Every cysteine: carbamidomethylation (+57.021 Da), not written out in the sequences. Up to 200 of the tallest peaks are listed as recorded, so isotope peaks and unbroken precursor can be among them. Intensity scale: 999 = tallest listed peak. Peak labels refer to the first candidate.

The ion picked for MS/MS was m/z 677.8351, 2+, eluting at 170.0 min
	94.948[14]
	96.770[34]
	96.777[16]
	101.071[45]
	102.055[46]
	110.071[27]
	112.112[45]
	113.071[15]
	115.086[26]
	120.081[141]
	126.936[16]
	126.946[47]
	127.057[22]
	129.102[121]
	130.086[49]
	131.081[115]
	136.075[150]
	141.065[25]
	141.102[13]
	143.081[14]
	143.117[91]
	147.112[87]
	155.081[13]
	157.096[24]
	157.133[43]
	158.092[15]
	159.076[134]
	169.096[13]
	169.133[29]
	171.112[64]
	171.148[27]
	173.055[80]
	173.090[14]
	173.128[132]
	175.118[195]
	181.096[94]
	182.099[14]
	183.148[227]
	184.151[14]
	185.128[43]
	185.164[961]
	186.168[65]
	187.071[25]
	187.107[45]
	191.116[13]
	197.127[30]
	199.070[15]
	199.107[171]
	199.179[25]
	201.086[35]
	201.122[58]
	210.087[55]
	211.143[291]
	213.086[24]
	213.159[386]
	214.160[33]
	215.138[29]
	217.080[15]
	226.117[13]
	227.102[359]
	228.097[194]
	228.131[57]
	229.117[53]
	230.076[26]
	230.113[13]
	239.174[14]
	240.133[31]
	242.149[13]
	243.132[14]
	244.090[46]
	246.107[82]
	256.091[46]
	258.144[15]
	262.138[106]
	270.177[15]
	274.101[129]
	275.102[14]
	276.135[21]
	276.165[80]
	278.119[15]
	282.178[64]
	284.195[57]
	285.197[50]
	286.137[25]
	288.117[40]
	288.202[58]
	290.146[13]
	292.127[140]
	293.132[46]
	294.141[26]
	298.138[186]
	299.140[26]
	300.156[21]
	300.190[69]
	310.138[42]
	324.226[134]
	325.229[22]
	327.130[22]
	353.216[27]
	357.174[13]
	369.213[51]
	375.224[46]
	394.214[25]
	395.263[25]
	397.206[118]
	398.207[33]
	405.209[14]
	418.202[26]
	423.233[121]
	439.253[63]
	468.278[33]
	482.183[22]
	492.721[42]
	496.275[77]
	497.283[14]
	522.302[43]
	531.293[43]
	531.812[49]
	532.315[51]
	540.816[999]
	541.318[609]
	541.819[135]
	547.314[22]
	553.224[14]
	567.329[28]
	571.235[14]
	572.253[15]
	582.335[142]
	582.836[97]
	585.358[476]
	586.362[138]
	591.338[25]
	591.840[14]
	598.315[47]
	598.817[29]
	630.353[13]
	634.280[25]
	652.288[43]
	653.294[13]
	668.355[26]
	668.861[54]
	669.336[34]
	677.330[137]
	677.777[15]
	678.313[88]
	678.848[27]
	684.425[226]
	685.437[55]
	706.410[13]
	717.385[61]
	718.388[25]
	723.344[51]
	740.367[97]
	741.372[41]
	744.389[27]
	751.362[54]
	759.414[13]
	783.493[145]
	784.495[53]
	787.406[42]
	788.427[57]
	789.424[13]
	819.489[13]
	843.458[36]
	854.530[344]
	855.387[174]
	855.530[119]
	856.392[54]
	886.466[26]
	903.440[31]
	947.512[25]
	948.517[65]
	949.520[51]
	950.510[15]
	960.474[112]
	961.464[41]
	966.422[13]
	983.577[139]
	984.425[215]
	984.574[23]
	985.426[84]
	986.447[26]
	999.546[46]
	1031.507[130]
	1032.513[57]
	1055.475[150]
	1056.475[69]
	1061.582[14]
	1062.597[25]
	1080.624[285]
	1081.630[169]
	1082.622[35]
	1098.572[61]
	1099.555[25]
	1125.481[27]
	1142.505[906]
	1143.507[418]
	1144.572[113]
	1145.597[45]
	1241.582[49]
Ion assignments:
175.118  y1
276.165  y2
423.233  y3
522.302  y4
740.367  y5
492.721  y7++
1055.475  y8
1142.505  y9
1241.582  y10
213.159  b2
300.190  b3
158.092  y1-NH3
723.344  y5-NH3
966.422  y7-H2O
1125.481  y9-NH3
282.178  b3-H2O
353.216  b4-H2O
185.164  a2
240.133  internal-VSA-H2O
258.144  internal-VSA
288.117  internal-SAE
102.055  imm. E
120.081  imm. F
186.168  a2 13C
214.160  b2 13C
741.372  y5 13C
1056.475  y8 13C
1143.507  y9 13C
Leading candidate: LVSAEDW(diox)VFTR
Estimated confidence: highly likely
Elemental formula: C61H91N15O20 | Theoretical neutral mass: 1353.6565 Da | Bonds covered: 9 of 10 | Measured neutral mass: 1353.656 Da

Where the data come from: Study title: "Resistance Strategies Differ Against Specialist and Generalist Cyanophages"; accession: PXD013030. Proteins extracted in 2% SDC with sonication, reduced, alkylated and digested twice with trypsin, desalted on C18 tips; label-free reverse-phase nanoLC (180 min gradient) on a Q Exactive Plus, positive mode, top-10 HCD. Sample conditions: organism: Synechococcus; treatment: cyanophage infection. Proteins were digested with trypsin. Fragmentation = HCD.